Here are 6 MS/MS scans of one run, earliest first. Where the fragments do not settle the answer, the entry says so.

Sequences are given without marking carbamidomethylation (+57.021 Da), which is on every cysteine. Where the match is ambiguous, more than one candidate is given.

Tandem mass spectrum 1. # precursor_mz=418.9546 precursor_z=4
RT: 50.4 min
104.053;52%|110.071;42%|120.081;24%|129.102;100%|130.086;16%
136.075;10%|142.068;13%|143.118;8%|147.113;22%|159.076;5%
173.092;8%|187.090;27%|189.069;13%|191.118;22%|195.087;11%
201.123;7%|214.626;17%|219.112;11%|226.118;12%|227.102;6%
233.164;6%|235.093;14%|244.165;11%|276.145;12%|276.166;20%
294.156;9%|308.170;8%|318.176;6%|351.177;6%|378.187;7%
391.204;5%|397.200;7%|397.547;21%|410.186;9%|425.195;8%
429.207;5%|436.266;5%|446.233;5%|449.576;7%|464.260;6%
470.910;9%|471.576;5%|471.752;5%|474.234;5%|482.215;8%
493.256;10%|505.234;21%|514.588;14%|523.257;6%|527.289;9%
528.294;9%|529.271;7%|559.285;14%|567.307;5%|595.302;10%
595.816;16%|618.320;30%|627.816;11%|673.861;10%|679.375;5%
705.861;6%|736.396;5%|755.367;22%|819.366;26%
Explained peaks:
- imm M, 104.053
- imm H, 110.071
- y1-H2O, 129.102
- y1-NH3, 130.086
- y1, 147.113
- a2, 235.093
- internal GVH, 294.156
- y3, 318.176
- internal GVHG, 351.177
- y7-CH4SO 2+, 378.187
- y7 2+, 410.186
- internal MGVH, 425.195
- y4-NH3, 429.207
- internal HGVK[Methyl], 436.266
- y4, 446.233
- y13 3+, 470.910
- y14 3+, 514.588
- y10-CH4SO 2+, 527.289
- y5-CH4SO, 529.271
- y10 2+, 559.285
- y11-CH4SO 2+, 595.816
- y11 2+, 627.816
- y13-CH4SO 2+, 673.861
- y13 2+, 705.861
- y7-CH4SO, 755.367
- y7, 819.366
Assignment: MMGVHGVK[Methyl]PEM[Oxidation]QGNK
Estimated confidence: 65%

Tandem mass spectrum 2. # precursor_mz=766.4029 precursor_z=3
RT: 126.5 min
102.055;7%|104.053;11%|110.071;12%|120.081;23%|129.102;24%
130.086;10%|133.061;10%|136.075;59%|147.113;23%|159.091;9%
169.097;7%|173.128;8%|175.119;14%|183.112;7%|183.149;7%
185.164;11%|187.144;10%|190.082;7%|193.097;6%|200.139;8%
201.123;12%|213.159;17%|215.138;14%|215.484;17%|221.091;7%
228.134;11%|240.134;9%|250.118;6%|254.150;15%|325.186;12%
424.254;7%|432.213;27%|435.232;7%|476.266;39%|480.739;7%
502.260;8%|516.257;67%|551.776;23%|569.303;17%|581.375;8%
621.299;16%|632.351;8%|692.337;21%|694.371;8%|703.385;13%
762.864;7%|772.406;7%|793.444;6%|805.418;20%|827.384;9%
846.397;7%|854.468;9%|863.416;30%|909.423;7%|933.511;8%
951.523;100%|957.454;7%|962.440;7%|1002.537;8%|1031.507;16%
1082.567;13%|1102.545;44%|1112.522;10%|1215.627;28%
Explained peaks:
- imm E, 102.055
- imm M, 104.053
- imm H, 110.071
- y1-H2O, 129.102
- y1-NH3, 130.086
- y1, 147.113
- internal PA, 169.097
- internal PAA, 240.134
- b2, 254.150
- b3, 325.186
- b4, 424.254
- b8 2+, 432.213
- y9 2+, 476.266
- b9 2+, 480.739
- b10 2+, 516.257
- b11 2+, 551.776
- y5, 581.375
- internal PGSEHL, 621.299
- b6, 632.351
- b7, 703.385
- b8-NH3, 846.397
- y8, 854.468
- b8, 863.416
- y9-H2O, 933.511
- y9, 951.523
- b10, 1031.507
- y10, 1082.567
- b11, 1102.545
- b12, 1215.627
Assignment: [Delta:H(2)C(2)]-INAVAHACPAALMPGSEHLALK
Estimated confidence: 65%

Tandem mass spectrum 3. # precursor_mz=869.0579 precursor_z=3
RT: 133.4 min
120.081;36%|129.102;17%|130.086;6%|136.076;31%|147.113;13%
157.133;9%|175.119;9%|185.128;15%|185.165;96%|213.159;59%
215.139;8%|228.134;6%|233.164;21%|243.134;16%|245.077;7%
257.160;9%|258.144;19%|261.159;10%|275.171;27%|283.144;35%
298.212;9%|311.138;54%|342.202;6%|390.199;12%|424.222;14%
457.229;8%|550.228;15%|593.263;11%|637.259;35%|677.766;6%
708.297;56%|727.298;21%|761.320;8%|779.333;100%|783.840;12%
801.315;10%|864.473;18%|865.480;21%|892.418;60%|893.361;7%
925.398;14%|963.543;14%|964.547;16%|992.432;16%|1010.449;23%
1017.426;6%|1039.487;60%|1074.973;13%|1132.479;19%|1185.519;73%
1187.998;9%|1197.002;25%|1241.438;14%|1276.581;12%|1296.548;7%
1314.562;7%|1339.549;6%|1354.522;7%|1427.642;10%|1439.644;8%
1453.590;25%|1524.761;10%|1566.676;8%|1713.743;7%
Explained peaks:
- imm F, 120.081
- y1-H2O, 129.102
- y1-NH3, 130.086
- y1, 147.113
- a2, 185.165
- b2, 213.159
- y2-H2O, 257.160
- y2-NH3, 258.144
- y2, 275.171
- y5 2+, 311.138
- b3, 342.202
- y3, 390.199
- b4, 457.229
- y4, 550.228
- y16 2+, 925.398
- y18 2+, 1010.449
- y19 2+, 1074.973
- y20 2+, 1132.479
- y21-H2O 2+, 1187.998
- y21 2+, 1197.002
Assignment: VLEDEGLETSEENIFIAAACDQK with an aluminium ion in place of three protons (+23.958 Da) (unlocalised)
Estimated confidence: 40%

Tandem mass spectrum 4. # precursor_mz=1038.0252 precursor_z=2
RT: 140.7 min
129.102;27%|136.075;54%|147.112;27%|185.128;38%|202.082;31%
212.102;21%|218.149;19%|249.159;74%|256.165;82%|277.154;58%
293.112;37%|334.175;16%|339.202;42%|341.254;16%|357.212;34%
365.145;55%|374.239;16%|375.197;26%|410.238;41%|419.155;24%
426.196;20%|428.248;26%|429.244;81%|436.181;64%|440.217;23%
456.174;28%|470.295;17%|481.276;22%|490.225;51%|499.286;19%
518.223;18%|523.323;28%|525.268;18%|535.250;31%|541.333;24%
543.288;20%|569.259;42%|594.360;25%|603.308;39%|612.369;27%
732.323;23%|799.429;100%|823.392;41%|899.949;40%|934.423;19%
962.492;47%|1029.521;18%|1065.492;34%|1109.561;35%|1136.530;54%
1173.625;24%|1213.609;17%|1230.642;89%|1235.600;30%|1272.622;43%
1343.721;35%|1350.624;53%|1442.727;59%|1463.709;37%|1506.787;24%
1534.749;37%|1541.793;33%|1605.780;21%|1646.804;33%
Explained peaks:
- y1-H2O, 129.102
- imm Y, 136.075
- y1, 147.112
- internal GGP, 212.102
- y2, 218.149
- a2, 249.159
- b2, 277.154
- internal YLG, 334.175
- y4, 429.244
- b3, 440.217
- internal YEY, 456.174
- y5, 543.288
- b4, 569.259
- b5, 732.323
- y16 2+, 899.949
- y11, 1173.625
- y12-NH3, 1213.609
- y12, 1230.642
- y13, 1343.721
- y14, 1506.787
- b14, 1646.804
Assignment: YIYEYLGGPIEVINPNAK with a sodium ion in place of a proton (+21.982 Da) (unlocalised)
Estimated confidence: 90%

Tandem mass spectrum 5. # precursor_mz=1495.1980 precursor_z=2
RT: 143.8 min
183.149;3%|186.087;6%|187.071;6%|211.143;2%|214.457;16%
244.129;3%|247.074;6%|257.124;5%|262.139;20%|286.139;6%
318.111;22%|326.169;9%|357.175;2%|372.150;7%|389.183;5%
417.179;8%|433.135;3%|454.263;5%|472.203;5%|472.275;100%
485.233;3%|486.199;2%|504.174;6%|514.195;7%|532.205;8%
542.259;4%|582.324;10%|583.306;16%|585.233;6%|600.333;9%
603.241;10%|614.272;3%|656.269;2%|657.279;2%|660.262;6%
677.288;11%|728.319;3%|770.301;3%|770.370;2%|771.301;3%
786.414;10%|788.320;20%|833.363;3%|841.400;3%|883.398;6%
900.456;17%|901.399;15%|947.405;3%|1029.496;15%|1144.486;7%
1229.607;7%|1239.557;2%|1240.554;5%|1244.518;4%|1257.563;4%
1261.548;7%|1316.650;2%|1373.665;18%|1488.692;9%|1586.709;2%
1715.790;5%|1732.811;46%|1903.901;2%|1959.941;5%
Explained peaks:
- internal LP-CO, 183.149
- internal GQ, 186.087
- internal DA, 187.071
- internal LP, 211.143
- y2-H2O, 244.129
- b2, 247.074
- internal AGQ, 257.124
- y2, 262.139
- internal DAV, 286.139
- b3, 318.111
- internal PIN[Deamidated], 326.169
- internal IEN, 357.175
- internal DAGQ, 372.150
- a4, 389.183
- b4, 417.179
- y4-H2O, 454.263
- y4, 472.275
- b5-H2O, 514.195
- b5, 532.205
- y5-NH3, 583.306
- b6-H2O, 585.233
- y5, 600.333
- b6, 603.241
- b7, 660.262
- b8-NH3, 771.301
- y6, 786.414
- b8, 788.320
- b9-H2O, 883.398
- y7, 900.456
- b9, 901.399
- y8, 1029.496
- b12, 1144.486
- y10, 1229.607
- b13-H2O, 1239.557
- b13-NH3, 1240.554
- b13, 1257.563
- y11, 1316.650
- y12, 1373.665
- y13, 1488.692
- y15-NH3, 1715.790
- y15, 1732.811
- y18, 1959.941
Assignment: MDAVDAGQIEGGLPFDGSSIENWQPIN[Deamidated]K
Estimated confidence: 99%
Matched intensity: 83%

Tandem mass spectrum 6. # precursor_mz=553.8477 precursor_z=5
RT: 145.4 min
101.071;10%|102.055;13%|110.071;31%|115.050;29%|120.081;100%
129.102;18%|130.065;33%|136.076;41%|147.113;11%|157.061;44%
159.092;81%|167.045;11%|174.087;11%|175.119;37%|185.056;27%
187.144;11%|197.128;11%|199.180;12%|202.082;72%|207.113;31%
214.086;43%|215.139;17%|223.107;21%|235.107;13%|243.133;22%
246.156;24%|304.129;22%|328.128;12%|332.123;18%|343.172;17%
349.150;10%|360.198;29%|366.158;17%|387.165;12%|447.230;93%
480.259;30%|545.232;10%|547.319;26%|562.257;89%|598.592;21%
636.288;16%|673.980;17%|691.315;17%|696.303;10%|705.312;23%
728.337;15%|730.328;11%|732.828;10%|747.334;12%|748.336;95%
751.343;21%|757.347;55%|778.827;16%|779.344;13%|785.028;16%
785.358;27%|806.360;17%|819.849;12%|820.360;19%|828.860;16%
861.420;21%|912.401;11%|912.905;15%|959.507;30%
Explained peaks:
- imm Q, 101.071
- imm H, 110.071
- imm F, 120.081
- imm Y, 136.076
- imm W, 159.092
- a2, 174.087
- y1, 175.119
- b2-NH3, 185.056
- b2, 202.082
- y2, 246.156
- b3-NH3, 332.123
- y3-NH3, 343.172
- b3, 349.150
- y3, 360.198
- y6-NH3 2+, 366.158
- y4, 447.230
- y5-NH3, 545.232
- y5, 562.257
- y14 3+, 598.592
- y15 3+, 636.288
- y16 3+, 673.980
- y17 3+, 728.337
- y6-H2O, 730.328
- b12-NH3 2+, 732.828
- y6, 748.336
- y18 3+, 757.347
- y19 3+, 806.360
- y13-H2O 2+, 819.849
- y13 2+, 828.860
- y7, 861.420
Assignment: SNFM[Oxidation]SYLIHSVWQQEIWDSNAR with a calcium ion in place of two protons (+37.947 Da) (unlocalised)
Estimated confidence: 75%
Close rivals: SNFMSYLIHSVW[Oxidation]QQEIWDSNAR and a calcium ion in place of two protons (+37.947 Da), position not fixed by the fragments - 5%
The fragments leave the site open.

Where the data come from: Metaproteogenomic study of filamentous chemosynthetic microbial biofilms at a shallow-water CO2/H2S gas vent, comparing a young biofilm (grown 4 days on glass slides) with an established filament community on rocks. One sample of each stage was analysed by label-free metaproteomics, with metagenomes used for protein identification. Proteins extracted in Laemmli buffer with DTT, sonication, 95 °C, then urea; SDS-PAGE in-gel tryptic digest; label-free nanoLC-MS/MS on C18 with Q Exactive HF, data-dependent top-20 HCD; X!Tandem search against metagenomes. Recorded for this sample: organism: microbial mat metagenome (Epsilon- and Gammaproteobacteria); material: filamentous microbial biofilm; setting: shallow-water marine gas vent, about 3 m depth; extract: total protein, Laemmli buffer and urea, in-gel trypsin digest; method: label-free nanoLC-MS/MS, C18, Q Exactive HF, data-dependent acquisition. Protein digestion was performed with trypsin.